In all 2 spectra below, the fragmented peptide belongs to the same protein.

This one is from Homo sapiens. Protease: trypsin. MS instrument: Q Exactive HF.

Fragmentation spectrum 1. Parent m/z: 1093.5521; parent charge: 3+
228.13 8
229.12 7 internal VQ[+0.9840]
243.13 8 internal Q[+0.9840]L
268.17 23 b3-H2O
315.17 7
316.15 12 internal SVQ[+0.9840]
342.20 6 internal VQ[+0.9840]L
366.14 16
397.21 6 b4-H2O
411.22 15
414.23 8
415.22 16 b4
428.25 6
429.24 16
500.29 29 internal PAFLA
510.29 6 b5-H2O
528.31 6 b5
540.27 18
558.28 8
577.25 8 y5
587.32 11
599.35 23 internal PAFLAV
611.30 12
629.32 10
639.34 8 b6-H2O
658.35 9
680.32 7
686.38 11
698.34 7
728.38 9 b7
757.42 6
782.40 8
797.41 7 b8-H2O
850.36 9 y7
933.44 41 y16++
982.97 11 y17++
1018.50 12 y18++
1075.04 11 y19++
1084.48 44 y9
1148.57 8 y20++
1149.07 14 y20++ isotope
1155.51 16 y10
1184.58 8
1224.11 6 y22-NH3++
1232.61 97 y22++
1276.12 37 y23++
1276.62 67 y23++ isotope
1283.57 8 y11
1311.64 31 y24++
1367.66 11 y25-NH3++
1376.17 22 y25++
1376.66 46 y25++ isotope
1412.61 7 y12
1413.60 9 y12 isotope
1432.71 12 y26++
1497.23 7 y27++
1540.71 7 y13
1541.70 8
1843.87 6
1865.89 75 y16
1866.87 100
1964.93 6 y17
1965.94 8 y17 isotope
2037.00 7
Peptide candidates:
#1 VSVQ[+0.9840]LEASPAFLAVPVEKEQAPHC[+57.0215]IC[+57.0215]ANGR, 98%

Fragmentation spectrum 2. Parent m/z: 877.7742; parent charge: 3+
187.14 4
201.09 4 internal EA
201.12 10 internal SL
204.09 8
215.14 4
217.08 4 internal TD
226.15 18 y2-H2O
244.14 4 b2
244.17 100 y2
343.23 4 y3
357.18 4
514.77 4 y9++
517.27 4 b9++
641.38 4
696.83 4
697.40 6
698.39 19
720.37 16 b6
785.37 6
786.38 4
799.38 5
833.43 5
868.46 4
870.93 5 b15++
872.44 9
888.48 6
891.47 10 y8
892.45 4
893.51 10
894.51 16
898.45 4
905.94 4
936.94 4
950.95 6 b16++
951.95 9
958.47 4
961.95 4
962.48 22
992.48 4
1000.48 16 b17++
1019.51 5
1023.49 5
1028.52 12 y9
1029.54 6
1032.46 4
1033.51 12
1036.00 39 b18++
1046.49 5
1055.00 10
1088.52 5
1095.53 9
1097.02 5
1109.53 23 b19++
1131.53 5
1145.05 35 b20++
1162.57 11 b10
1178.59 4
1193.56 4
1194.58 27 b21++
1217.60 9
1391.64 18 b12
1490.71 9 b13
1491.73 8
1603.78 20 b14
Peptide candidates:
#1 RSLFTDLEAENDVLHC[+57.0215]VAFAVPK, 99%

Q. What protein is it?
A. Alpha-2-macroglobulin (A2M, P01023).

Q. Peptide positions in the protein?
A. RSLFTDLEAENDVLHCVAFAVPK (71-93), VSVQLEASPAFLAVPVEKEQAPHCICANGR (824-853).

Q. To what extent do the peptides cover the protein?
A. 53 of 1474 residues, which is 4%.